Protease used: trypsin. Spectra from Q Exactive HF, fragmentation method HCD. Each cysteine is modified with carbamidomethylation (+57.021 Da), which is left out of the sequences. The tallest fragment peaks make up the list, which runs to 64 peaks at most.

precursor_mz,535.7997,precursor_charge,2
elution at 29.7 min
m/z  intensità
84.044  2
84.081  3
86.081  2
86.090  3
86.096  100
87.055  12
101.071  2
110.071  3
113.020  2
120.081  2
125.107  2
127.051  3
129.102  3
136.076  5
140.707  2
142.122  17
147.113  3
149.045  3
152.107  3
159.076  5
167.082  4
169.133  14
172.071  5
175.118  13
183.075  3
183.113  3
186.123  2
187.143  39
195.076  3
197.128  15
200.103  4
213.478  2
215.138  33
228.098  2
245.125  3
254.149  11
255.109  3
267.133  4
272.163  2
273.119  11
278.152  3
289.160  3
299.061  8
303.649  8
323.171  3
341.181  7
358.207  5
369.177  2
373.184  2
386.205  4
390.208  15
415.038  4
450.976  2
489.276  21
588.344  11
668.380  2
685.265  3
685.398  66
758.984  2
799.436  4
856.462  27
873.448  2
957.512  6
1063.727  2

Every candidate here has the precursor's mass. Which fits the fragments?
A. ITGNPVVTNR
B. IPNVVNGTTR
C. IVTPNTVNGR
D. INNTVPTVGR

Candidate A. Series b and y, matched ions: 12 for A, 2 for B, 2 for C and 2 for D.

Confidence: almost certain, 99%
Assigned peaks:
mz,ion
86.10,L/I immonium
87.06,N immonium
159.08,internal TG
172.07,internal GN
175.12,y1
187.14,a2
197.13,b2-H2O
215.14,b2
254.15,b3-H2O
255.11,internal TGN-H2O
272.16,b3
273.12,internal TGN
289.16,y2
358.21,a4
369.18,b4-NH3
373.18,y3-NH3
386.21,b4
390.21,y3
489.28,y4
588.34,y5
685.40,y6
799.44,y7
856.46,y8
957.51,y9